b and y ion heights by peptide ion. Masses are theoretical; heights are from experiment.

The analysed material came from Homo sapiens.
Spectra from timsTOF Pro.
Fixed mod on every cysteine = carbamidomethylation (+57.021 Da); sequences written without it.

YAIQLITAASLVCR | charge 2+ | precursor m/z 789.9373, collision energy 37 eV
* 235.108 [38] b2
* 335.150 [51] y2
* 348.192 [35] b3
* 434.218 [19] y3
* 476.250 [56] b4
* 547.302 [20] y4
* 589.334 [80] b5
* 634.334 [75] y5
* 702.419 [51] b6
* 705.371 [69] y6
* 776.408 [47] y7
* 803.466 [20] b7
* 874.503 [11] b8
* 877.456 [100] y8
* 945.540 [16] b9
* 990.540 [35] y9
* 1032.572 [11] b10
* 1103.624 [20] y10
* 1231.683 [46] y11
* 1344.767 [17] y12

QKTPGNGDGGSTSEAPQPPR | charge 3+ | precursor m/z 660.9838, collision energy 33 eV
* 297.672 [28] y5²⁺
* 358.208 [20] b3
* 369.224 [58] y3
* 441.227 [26] y8²⁺
* 497.283 [47] y4
* 500.228 [68] b11²⁺
* 594.336 [100] y5
* 665.373 [78] y6
* 694.308 [47] b15²⁺
* 742.834 [74] b16²⁺
* 794.416 [39] y7
* 881.448 [6] y8
* 982.495 [6] y9
* 999.449 [51] b11
* 1069.527 [43] y10

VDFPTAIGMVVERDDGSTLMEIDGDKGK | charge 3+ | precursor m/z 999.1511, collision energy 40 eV
* 631.309 [63] b6
* 647.321 [67] y12²⁺
* 744.393 [34] b7
* 801.414 [46] b8
* 992.472 [58] y9
* 1002.491 [100] b19²⁺
* 1031.523 [47] b10
* 1126.530 [56] y21²⁺
* 1218.591 [36] y23²⁺
* 1317.641 [27] y25²⁺

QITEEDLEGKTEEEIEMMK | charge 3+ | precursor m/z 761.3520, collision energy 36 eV
* 242.150 [58] b2
* 343.198 [61] b3
* 409.194 [57] y3
* 538.236 [42] y4
* 662.810 [68] y11²⁺
* 716.310 [29] b6
* 780.363 [64] y6
* 783.873 [66] y13²⁺
* 816.368 [44] b14²⁺
* 841.387 [34] y14²⁺
* 905.908 [68] y15²⁺
* 909.406 [30] y7
* 970.429 [45] y16²⁺
* 1020.953 [100] y17²⁺
* 1038.448 [45] y8

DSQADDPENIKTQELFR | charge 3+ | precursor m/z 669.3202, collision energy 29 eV
* 331.125 [39] b3
* 402.162 [20] b4
* 435.271 [30] y3
* 461.261 [20] y7²⁺
* 517.189 [22] b5
* 564.314 [16] y4
* 632.216 [34] b6
* 687.872 [51] y11²⁺
* 692.373 [23] y5
* 745.386 [36] y12²⁺
* 793.420 [22] y6
* 802.899 [31] y13²⁺
* 838.418 [100] y14²⁺
* 902.447 [28] y15²⁺
* 921.515 [31] y7
* 1374.738 [9] y11

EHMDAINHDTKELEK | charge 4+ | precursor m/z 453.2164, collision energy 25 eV
* 267.109 [65] b2
* 276.155 [68] y2
* 374.216 [80] y6²⁺
* 389.239 [71] y3
* 398.149 [39] b3
* 500.259 [27] y8²⁺
* 513.176 [57] b4
* 518.282 [100] y4
* 532.217 [28] b9²⁺
* 557.280 [43] y9²⁺
* 584.213 [22] b5
* 646.377 [68] y5
* 706.854 [77] y12²⁺
* 862.452 [64] y7
* 1113.553 [35] y9

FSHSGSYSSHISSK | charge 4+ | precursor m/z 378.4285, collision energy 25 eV
* 321.177 [100] y3
* 372.167 [45] b3
* 427.177 [74] b8²⁺
* 434.261 [76] y4
* 571.320 [48] y5
* 658.352 [69] y6
* 745.384 [40] y7